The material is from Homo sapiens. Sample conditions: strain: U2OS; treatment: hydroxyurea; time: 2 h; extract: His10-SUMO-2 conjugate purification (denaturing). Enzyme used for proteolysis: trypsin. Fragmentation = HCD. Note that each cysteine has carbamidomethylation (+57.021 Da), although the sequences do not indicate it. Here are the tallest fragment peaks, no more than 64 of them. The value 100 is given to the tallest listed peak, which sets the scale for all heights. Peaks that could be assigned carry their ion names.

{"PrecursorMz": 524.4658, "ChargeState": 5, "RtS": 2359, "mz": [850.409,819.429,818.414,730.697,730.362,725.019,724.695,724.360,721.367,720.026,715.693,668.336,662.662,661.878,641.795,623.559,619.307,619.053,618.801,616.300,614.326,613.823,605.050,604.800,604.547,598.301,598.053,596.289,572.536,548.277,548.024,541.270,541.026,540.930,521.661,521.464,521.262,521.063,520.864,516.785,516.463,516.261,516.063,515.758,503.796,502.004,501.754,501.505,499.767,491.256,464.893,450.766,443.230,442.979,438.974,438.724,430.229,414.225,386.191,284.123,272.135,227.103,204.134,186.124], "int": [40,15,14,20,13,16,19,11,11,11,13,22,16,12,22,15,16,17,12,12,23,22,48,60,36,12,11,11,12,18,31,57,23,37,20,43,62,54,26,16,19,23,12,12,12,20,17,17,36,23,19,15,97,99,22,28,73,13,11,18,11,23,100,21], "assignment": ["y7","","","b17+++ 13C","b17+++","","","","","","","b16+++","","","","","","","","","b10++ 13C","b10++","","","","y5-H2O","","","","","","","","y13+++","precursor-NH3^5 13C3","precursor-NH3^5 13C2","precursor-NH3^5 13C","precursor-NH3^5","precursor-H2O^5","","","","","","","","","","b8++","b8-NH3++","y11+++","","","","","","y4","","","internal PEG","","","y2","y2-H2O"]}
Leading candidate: RPGRRPYDLDRRDDAYWPEGK
Match confidence: 0.90
Other candidates: none in contention
Modified residues: none | Chemical formula: C114H172N38O34 | Calculated mass: 2617.2898 Da | Precursor error: +1.1 ppm | Intensity explained: 41% | Bond coverage: 6 of 20 | Source protein: Scaffold attachment factor B2 (SAFB2, Q14151) | Protein's organism: Homo sapiens | Neutral mass: 2617.293 Da